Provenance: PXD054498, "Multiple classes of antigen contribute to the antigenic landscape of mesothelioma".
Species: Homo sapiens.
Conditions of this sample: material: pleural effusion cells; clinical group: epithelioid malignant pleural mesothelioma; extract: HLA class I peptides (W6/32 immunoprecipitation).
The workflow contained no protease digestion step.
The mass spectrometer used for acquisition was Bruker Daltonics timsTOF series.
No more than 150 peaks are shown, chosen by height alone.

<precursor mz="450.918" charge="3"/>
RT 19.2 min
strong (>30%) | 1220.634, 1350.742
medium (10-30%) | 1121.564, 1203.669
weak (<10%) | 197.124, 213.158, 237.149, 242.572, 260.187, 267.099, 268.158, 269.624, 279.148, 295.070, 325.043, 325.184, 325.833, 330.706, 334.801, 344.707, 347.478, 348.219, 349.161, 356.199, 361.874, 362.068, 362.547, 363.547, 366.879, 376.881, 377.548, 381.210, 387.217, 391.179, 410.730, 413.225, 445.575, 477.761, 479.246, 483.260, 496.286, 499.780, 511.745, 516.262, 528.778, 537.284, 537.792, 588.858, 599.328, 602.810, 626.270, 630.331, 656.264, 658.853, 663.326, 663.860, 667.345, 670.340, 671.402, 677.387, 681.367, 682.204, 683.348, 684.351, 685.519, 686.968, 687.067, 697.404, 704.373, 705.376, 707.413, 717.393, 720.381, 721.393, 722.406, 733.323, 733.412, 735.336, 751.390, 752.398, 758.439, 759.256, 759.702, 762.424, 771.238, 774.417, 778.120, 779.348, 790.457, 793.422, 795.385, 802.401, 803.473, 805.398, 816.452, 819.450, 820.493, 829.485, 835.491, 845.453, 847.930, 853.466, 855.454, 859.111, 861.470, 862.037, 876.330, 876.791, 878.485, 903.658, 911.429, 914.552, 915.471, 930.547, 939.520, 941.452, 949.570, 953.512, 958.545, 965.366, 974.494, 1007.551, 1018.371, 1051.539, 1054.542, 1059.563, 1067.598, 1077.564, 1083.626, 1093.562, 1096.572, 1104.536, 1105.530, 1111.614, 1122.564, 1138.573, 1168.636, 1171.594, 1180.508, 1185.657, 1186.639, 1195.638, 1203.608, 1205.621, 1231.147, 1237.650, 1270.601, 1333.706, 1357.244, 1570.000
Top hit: IVYRRFRHGF 99%
Calculated mass: 1349.7469 Da
Matched intensity: 56%
Backbone bonds with an ion: 5 of 9
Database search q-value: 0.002
From protein: Large ribosomal subunit protein eL37 (RPL37, P61927)
Residues: 69-78
Observed mass: 1349.732 Da
Ion assignments: precursor = 1350.742; y9-NH3 = 1220.634; y8-NH3 = 1121.564; y9 = 1237.650; y5 = 663.326; y8-NH3 M+1 = 1122.564; b9-NH3 = 1168.636; b8-NH3 = 1111.614; y8 = 1138.573; b9 = 1185.657; y6-NH3 = 802.401; y4 = 516.262; y9+++ = 413.225; b5++ = 344.707; a3 = 348.219; b2 = 213.158